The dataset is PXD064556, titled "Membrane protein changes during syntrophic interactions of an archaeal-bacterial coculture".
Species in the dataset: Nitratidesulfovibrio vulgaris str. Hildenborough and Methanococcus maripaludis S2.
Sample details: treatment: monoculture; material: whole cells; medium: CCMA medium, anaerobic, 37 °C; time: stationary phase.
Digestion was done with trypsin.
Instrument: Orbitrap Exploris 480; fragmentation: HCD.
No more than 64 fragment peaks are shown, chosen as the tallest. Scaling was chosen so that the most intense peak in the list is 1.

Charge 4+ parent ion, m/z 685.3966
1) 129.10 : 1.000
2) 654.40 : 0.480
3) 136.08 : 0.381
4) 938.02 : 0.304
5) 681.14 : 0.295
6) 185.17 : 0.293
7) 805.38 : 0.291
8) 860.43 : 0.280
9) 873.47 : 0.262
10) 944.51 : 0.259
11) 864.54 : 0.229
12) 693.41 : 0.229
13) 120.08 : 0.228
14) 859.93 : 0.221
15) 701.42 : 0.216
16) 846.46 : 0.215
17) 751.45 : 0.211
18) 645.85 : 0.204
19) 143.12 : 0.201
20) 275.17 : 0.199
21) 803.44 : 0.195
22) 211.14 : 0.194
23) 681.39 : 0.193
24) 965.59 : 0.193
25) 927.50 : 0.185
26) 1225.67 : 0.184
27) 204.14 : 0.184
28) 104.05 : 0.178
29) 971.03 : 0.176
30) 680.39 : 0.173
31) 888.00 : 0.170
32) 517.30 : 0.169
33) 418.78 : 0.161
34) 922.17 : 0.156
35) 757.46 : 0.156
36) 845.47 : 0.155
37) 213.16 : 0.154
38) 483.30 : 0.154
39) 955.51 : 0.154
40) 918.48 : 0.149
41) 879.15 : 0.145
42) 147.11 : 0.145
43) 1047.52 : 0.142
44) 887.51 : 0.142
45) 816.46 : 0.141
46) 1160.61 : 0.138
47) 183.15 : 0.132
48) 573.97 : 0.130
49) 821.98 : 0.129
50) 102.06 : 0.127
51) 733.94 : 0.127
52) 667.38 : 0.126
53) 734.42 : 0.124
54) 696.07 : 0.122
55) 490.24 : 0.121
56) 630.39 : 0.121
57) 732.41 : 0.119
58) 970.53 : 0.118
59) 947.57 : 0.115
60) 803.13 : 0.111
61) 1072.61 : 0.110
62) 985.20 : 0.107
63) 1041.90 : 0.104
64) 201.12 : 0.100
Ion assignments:
imm. E	102.06
imm. M	104.05
y1-H2O	129.10
a2	143.12
y1	147.11
internal-PL-CO	183.15
internal-IV-CO	185.17
internal-LS	201.12
y2	204.14
internal-PL	211.14
internal-IV	213.16
y3	275.17
b9²⁺	483.30
internal-TMEK	490.24
y5	517.30
y6	630.39
b6	654.40
precursor-NH3⁴⁺	681.14
precursor-NH3⁴⁺ isotope	681.39
y14²⁺	693.41
y7	701.42
b13²⁺	733.94
b7-NH3	734.42
b7	751.45
y15²⁺	757.46
y8	816.46
y16²⁺	821.98
b8	864.54
y9	873.47
y17²⁺	887.51
y17²⁺ isotope	888.00
y10-NH3	927.50
y18²⁺	938.02
y10	944.51
b9-H2O	947.57
b9	965.59
y11	1072.61
b11	1225.67
Putative peptide: GIVRIDPLTMEKLSLKAGDAIEIAGK
Estimated probability: 0.50
Close rivals: GIVRIDPLTMEKLSIKAGDAIEIAGK (prob. 0.50)
Precursor neutral mass: 2737.557 Da